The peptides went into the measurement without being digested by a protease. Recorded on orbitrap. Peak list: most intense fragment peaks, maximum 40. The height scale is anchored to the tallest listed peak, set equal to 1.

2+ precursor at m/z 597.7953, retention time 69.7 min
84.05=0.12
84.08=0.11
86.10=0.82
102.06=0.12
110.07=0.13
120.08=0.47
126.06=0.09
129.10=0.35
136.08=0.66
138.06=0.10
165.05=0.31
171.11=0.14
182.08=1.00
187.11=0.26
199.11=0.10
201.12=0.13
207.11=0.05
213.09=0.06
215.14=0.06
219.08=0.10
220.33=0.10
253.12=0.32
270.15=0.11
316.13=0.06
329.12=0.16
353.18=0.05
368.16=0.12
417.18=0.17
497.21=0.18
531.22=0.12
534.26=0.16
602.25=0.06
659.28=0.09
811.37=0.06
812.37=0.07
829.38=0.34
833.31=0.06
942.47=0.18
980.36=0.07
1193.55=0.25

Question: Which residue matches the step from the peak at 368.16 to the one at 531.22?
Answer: Peak-to-peak difference 163.06; matches tyrosine (Y), residue mass 163.06.

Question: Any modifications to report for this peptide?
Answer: No.

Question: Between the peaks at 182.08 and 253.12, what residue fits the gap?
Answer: The interval measures 71.04 and matches alanine (A), residue mass 71.04.

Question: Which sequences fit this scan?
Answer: ETHYQLGLAY
How sure: 99%

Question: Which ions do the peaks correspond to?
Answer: imm(E-H2O) (84.05), imm(L/I) (86.10), a1 (102.06), imm(H) (110.07), imm(Y) (136.08), internal LG (171.11), y1 (182.08), b2-H2O (213.09), y2 (253.12), b3 (368.16), b4 (531.22), b5 (659.28), b7-H2O (811.37), b7-NH3 (812.37), b7 (829.38), b8 (942.47)

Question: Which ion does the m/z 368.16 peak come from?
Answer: The m/z 368.16 peak is b3, meaning the first 3 residues (ETH), charge 1+.

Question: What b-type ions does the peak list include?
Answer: b3, b4, b5, b7 and b8.

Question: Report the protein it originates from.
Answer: Nuclear autoantigenic sperm protein (NASP, P49321), residues 585 to 594.

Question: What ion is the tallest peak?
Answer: The ion observed at m/z 182.08 is y1. It represents the last residue (Y), charge 1+.